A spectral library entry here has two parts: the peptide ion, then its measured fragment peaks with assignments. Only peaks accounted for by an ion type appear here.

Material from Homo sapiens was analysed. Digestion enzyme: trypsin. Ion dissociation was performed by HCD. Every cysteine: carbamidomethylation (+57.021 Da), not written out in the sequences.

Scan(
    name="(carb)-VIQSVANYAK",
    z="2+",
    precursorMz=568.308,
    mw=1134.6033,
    mz=np.array([101.071, 115.087, 129.102, 130.086, 143.082, 147.113, 218.151, 256.166, 315.166, 349.152, 381.213, 495.257, 566.294, 752.397, 880.450]),
    intensity=np.array([1481, 9999, 2763, 1053, 3745, 3059, 1810, 2347, 1208, 2296, 2003, 1357, 2202, 3405, 1832]),
    assignment=["Q immonium", "a1+", "y1-H2O+", "y1-NH3+", "b1+", "y1+", "y2+", "b2+", "int QSV", "int ANY", "y3+", "y4+", "y5+", "y7+", "y8+"]
)
Chance of being right: 0.99

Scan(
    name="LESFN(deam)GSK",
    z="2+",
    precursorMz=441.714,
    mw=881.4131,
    mz=np.array([120.082, 129.103, 130.087, 147.113, 207.114, 215.139, 216.140, 234.145, 235.108, 243.134, 273.155, 291.166, 350.136, 388.183, 406.193, 553.263, 622.285, 640.294, 751.321, 769.338]),
    intensity=np.array([1016, 1816, 426, 996, 1322, 7240, 852, 1561, 864, 2651, 309, 5732, 309, 316, 2317, 1191, 837, 9999, 1594, 3520]),
    assignment=["F immonium", "y1-H2O+", "y1-NH3+", "y1+", "int SF-CO", "a2+", "a2+ M+1", "y2+", "int SF", "b2+", "y3-H2O+", "y3+", "int SFN(deam)", "y4-H2O+", "y4+", "y5+", "y6-H2O+", "y6+", "y7-H2O+", "y7+"]
)
Chance of being right: 0.99

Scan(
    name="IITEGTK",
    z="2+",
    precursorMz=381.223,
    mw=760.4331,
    mz=np.array([129.102, 130.086, 147.113, 199.181, 203.103, 215.141, 227.175, 230.150, 231.098, 248.160, 287.171, 288.119, 305.182, 389.165, 416.213, 434.223, 517.262, 535.273, 630.347, 648.357]),
    intensity=np.array([914, 229, 1252, 5292, 176, 123, 1091, 453, 413, 953, 134, 240, 2309, 195, 195, 589, 257, 9999, 558, 3593]),
    assignment=["y1-H2O+", "y1-NH3+", "y1+", "a2+", "int TE-CO", "int IT", "b2+", "y2-H2O+", "int TE", "y2+", "y3-H2O+", "int TEG", "y3+", "int TEGT", "y4-H2O+", "y4+", "y5-H2O+", "y5+", "y6-H2O+", "y6+"]
)
Chance of being right: 0.99